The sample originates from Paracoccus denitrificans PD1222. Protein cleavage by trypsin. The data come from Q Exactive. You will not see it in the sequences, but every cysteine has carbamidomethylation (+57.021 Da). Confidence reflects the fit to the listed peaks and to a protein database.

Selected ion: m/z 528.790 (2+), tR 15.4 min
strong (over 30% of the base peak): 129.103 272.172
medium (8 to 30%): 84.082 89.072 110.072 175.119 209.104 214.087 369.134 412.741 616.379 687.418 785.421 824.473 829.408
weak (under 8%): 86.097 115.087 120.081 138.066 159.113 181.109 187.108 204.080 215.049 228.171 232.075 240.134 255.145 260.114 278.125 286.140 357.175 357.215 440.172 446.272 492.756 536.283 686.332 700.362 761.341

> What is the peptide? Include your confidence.
VKEALEDPR, 0.98

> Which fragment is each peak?
272.172 is y2 | 175.119 is y1 | 829.408 is y7 | 84.082 is immonium K-NH3 | 228.171 is b2 | 357.215 is b3 | 700.362 is y6 | 86.097 is immonium L/I | 255.145 is y2-NH3
Probable second peptide in the scan: ACHAGLATVR, 2+, precursor 528.27. Ions: 232.075 is b2 | 369.134 is b3 | 440.172 is b4 | 446.272 is y4 | 616.379 is y6 | 687.418 is y7 | 824.473 is y8